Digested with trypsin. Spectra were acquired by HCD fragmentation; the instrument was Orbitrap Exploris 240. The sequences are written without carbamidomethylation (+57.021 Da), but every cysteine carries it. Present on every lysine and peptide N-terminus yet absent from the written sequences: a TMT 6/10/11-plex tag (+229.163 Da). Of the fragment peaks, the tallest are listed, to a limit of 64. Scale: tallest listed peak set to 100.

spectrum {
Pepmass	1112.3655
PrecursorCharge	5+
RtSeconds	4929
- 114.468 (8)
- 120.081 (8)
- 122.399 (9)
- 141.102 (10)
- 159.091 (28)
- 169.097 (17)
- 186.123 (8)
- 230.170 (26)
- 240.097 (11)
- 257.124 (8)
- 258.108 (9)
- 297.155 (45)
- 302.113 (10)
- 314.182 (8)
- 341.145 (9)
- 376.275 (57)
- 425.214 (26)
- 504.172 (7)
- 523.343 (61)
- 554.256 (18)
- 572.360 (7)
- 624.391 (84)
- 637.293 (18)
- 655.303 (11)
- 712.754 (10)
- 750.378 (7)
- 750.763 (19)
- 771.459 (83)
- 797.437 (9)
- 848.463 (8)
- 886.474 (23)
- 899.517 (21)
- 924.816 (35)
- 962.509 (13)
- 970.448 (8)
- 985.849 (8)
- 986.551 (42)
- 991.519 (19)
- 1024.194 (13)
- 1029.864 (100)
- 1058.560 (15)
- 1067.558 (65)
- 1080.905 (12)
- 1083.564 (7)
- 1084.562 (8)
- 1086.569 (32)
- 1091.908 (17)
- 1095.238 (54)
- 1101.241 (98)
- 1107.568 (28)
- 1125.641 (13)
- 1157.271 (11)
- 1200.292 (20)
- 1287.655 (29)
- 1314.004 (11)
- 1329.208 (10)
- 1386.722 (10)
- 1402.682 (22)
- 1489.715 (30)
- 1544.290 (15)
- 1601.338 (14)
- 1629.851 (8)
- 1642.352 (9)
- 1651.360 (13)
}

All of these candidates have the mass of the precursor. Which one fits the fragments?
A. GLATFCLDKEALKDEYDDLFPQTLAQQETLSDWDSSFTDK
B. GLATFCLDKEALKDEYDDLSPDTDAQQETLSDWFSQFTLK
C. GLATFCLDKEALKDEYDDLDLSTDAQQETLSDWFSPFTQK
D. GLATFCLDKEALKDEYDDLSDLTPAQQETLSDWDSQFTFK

Which one? D, GLATFCLDKEALKDEYDDLSDLTPAQQETLSDWDSQFTFK. How many b and y ions does each candidate match? 12 for A, 12 for B, 14 for C and 26 for D.

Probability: 0.99
Explained peaks:
y1 376.28
y2 523.34
y3 624.39
y4 771.46
y5 899.52
y6 986.55
y8 1287.66
y9 1402.68
y10 1489.72
b4 572.36
b8 1107.57
b10++ 797.44
b14++ 1125.64
b14+++ 750.76
b17++ 1329.21
b17+++ 886.47
b18++ 1386.72
b18+++ 924.82
b19+++ 962.51
b20+++ 991.52
b21++ 1544.29
b21+++ 1029.86
b22+++ 1067.56
b23++ 1651.36
b23+++ 1101.24
b25+++ 1157.27
y7-H2O 1083.56
b23-H2O++ 1642.35
int. PA-CO 141.10
int. PA 169.10
int. QE-H2O 240.10
int. QQ 257.12
int. QE 258.11
int. PAQ 297.16
int. DW 302.11
int. PAQQ 425.21
int. SDWD 504.17
int. PAQQE 554.26
int. PAQQET 655.30
imm(F) 120.08
imm(W) 159.09
intact tag 230.17
y7-H2O 13C 1084.56